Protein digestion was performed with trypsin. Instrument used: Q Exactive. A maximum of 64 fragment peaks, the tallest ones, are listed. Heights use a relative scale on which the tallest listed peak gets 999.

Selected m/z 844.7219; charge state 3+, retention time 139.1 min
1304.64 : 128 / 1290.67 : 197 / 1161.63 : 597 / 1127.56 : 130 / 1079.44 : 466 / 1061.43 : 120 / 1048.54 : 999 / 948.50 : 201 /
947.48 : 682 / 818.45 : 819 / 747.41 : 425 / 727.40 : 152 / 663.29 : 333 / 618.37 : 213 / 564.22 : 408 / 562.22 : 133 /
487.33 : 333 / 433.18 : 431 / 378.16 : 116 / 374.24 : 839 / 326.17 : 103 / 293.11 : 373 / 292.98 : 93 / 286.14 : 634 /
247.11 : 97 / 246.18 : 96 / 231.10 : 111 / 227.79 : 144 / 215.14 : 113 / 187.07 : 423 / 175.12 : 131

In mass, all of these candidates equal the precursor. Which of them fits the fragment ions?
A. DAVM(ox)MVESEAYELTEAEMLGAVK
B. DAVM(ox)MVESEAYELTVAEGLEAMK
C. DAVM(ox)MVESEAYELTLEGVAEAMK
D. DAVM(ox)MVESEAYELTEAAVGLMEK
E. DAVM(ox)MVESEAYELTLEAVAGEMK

A, which is DAVM(ox)MVESEAYELTEAEMLGAVK. Counting the matched b and y ions gives 16 for A, 10 for B, 10 for C, 12 for D and 10 for E.

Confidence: 90%
Other possibilities: DAVMM(ox)VESEAYELTEAEMLGAVK (10%)
Assigned peaks (top candidate): 187.07 is b2 | 215.14 is internal-LT | 231.10 is internal-TE | 246.18 is y2 | 247.11 is internal-VM(ox) | 286.14 is b3 | 293.11 is internal-YE | 374.24 is y4 | 378.16 is internal-VM(ox)M | 433.18 is b4 | 487.33 is y5 | 564.22 is b5 | 618.37 is y6 | 663.29 is b6 | 747.41 is y7 | 818.45 is y8 | 947.48 is y9 | 1048.54 is y10 | 1061.43 is b10-H2O | 1079.44 is b10 | 1161.63 is y11 | 1290.67 is y12